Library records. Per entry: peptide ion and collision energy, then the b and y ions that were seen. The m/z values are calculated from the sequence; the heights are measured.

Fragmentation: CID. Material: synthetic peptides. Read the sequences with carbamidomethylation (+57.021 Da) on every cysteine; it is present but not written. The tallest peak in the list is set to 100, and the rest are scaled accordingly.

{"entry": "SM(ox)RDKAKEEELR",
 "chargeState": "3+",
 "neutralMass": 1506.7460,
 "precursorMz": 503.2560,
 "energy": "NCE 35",
 "peaks": [[175.119,1.0,"y1"],[288.203,14.0,"y2"],[402.217,3.0,"y6²⁺"],[417.246,7.0,"y3"],[437.735,3.0,"y7²⁺"],[481.740,100.0,"b8²⁺"],[546.288,5.0,"y4"],[610.782,15.0,"b10²⁺"],[634.298,1.0,"b5"],[667.324,1.0,"b11²⁺"],[675.331,8.0,"y5"],[705.335,1.0,"b6"],[803.426,2.0,"y6"],[874.463,1.0,"y7"]]}

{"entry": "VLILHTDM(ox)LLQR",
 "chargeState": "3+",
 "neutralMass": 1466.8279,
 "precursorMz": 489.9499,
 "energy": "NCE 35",
 "peaks": [[213.160,10.0,"b2"],[303.178,2.0,"y2"],[326.244,1.0,"b3"],[416.262,2.0,"y3"],[515.261,4.0,"y8²⁺"],[526.794,2.0,"b9²⁺"],[529.346,1.0,"y4"],[571.803,11.0,"y9²⁺"],[628.345,100.0,"y10²⁺"],[676.381,1.0,"y5"],[684.887,14.0,"y11²⁺"]]}

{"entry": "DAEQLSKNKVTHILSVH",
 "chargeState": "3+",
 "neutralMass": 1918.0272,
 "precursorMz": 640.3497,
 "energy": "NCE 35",
 "peaks": [[187.071,3.0,"b2"],[228.134,2.0,"y4²⁺"],[255.145,3.0,"y2"],[284.676,2.0,"y5²⁺"],[316.114,8.0,"b3"],[342.177,8.0,"y3"],[353.206,10.0,"y6²⁺"],[386.695,5.0,"b7²⁺"],[403.730,9.0,"y7²⁺"],[444.173,7.0,"b4"],[453.264,8.0,"y8²⁺"],[455.261,18.0,"y4"],[507.764,4.0,"b9²⁺"],[517.311,8.0,"y9²⁺"],[557.257,33.0,"b5"],[568.345,27.0,"y5"],[574.333,18.0,"y10²⁺"],[607.822,19.0,"b11²⁺"],[644.289,3.0,"b6"],[676.352,13.0,"b12²⁺"],[681.896,18.0,"y12²⁺"],[705.404,18.0,"y6"],[732.894,29.0,"b13²⁺"],[738.438,27.0,"y13²⁺"],[772.384,8.0,"b7"],[789.436,21.0,"b14²⁺"],[802.468,16.0,"y14²⁺"],[806.452,28.0,"y7"],[832.952,8.0,"b15²⁺"],[882.486,100.0,"b16²⁺"],[886.427,6.0,"b8"],[902.507,2.0,"y16²⁺"],[905.520,8.0,"y8"],[1014.521,5.0,"b9"],[1033.615,2.0,"y9"],[1113.590,4.0,"b10"],[1214.638,2.0,"b11"]]}

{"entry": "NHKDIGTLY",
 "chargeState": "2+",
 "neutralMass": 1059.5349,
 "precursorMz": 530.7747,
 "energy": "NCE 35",
 "peaks": [[182.081,25.0,"y1"],[252.109,59.4,"b2"],[295.165,43.8,"y2"],[380.204,6.2,"b3"],[383.696,9.4,"b7²⁺"],[396.213,6.2,"y3"],[405.224,6.2,"y7²⁺"],[440.238,100.0,"b8²⁺"],[453.234,6.2,"y4"],[473.753,53.1,"y8²⁺"],[495.231,15.6,"b4"],[566.318,6.2,"y5"],[608.315,37.5,"b5"],[665.337,15.6,"b6"],[766.384,46.9,"b7"],[809.440,93.8,"y7"],[879.468,25.0,"b8"]]}

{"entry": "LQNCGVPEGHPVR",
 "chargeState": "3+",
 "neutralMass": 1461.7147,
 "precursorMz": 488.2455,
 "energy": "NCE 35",
 "peaks": [[242.150,18.0,"b2"],[283.164,4.0,"y5²⁺"],[356.193,2.0,"b3"],[371.240,9.0,"y3"],[396.212,35.0,"y7²⁺"],[445.746,2.0,"y8²⁺"],[474.257,11.0,"y9²⁺"],[508.299,1.0,"y4"],[516.224,2.0,"b4"],[546.748,3.0,"b10²⁺"],[554.272,8.0,"y10²⁺"],[565.320,3.0,"y5"],[573.245,3.0,"b5"],[611.293,100.0,"y11²⁺"],[672.313,6.0,"b6"],[675.323,4.0,"y12²⁺"],[791.416,25.0,"y7"],[947.506,2.0,"y9"]]}

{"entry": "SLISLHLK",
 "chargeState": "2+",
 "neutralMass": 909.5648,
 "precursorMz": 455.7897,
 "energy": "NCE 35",
 "peaks": [[147.113,2.0,"y1"],[201.123,35.0,"b2"],[260.197,6.0,"y2"],[314.207,8.0,"b3"],[355.732,40.0,"y6²⁺"],[397.256,6.0,"y3"],[401.239,3.0,"b4"],[412.274,6.0,"y7²⁺"],[510.340,10.0,"y4"],[597.372,69.0,"y5"],[651.382,6.0,"b6"],[710.456,100.0,"y6"],[764.466,7.0,"b7"]]}

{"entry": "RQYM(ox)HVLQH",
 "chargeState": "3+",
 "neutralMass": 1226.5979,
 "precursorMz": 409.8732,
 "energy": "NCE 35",
 "peaks": [[156.077,68.8,"y1"],[317.177,12.5,"y5²⁺"],[366.666,100.0,"b5²⁺"],[390.695,6.2,"y6²⁺"],[397.219,62.5,"y3"],[416.200,25.0,"b6²⁺"],[448.230,18.8,"b3"],[472.742,43.8,"b7²⁺"],[496.288,43.8,"y4"],[536.771,75.0,"b8²⁺"],[595.266,18.8,"b4"],[633.347,12.5,"y5"],[732.325,18.8,"b5"]]}